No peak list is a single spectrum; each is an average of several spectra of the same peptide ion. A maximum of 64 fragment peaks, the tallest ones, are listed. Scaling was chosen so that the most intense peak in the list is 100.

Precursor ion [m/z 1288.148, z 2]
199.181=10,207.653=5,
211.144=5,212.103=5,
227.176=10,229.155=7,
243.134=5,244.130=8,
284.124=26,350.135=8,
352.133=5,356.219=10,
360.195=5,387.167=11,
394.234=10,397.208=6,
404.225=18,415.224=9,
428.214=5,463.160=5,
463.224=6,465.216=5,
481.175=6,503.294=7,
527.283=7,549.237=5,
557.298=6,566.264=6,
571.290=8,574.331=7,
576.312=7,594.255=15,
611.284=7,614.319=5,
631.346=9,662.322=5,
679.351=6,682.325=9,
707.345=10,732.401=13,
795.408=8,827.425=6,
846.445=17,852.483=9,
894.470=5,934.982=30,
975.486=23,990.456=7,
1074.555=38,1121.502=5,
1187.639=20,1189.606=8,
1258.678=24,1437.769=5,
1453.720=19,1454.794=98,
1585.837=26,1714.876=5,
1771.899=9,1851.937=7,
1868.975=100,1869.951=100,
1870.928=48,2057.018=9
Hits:
* LIEYGMPGEMPVAIVENGTAVTQR (0.99)
PTMs: none
Molecular formula: C112H183N29O36S2
Share of listed intensity explained: 50%
What each peak is: a2 (199.18), b2 (227.18), internal IE (243.13), internal PGE (284.12), internal EYG (350.14), internal YGM (352.13), b3 (356.22), y3 (404.23), internal IEYG (463.22), internal EYGM (481.18), y4 (503.29), y5 (574.33), internal PGEMPV (611.28), a6 (679.35), b6 (707.35), y7 (732.40), y8 (846.45), y18++ (934.98), y9 (975.49), b9 (990.46), y10 (1074.56), b10 (1121.50), y11 (1187.64), y12 (1258.68), y14-NH3 (1437.77), y14 (1454.79), y15 (1585.84), y16 (1714.88), y17 (1771.90), y18-NH3 (1851.94), y20 (2057.02)

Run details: Sample source (organism): Escherichia coli. Which fragmentation method? HCD.